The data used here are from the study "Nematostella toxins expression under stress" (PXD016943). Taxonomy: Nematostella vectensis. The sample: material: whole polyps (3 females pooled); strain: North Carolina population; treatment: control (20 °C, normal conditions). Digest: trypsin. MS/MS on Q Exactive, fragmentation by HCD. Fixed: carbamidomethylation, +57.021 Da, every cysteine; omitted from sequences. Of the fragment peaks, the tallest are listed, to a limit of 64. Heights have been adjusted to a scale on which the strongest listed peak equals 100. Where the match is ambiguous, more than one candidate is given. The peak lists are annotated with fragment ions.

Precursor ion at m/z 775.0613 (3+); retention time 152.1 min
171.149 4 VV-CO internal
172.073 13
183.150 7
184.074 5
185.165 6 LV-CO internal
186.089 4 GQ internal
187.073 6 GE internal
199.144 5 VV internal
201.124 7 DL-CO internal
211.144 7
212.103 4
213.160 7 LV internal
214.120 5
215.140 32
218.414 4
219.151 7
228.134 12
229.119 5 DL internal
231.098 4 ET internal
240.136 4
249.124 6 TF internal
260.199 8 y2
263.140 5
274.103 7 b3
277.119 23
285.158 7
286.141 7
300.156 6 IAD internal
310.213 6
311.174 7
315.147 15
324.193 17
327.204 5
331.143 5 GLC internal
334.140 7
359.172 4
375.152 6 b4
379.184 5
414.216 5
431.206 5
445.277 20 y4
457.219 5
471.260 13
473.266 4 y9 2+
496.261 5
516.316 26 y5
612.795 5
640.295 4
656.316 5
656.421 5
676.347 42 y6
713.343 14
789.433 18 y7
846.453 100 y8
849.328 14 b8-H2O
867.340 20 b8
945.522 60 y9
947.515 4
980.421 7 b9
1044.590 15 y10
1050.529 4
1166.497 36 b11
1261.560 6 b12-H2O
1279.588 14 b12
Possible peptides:
1) SGETEDTFIADLVVGLCAGQIK | very high, 99%
Theoretical neutral mass: 2322.1413 Da
Mass error: +8.9 ppm
Explained intensity: 63%
Bond coverage: 13 of 21
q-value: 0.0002
Protein: Enolase (NEMVEDRAFT_v1g229475, A7S5Z0)
Protein positions: 374-395
Species: Nematostella vectensis
Observed mass: 2322.162 Da
Stretches of unproven order: S1-E3, E5-F8, A10-D11, G19-Q20, I21-K22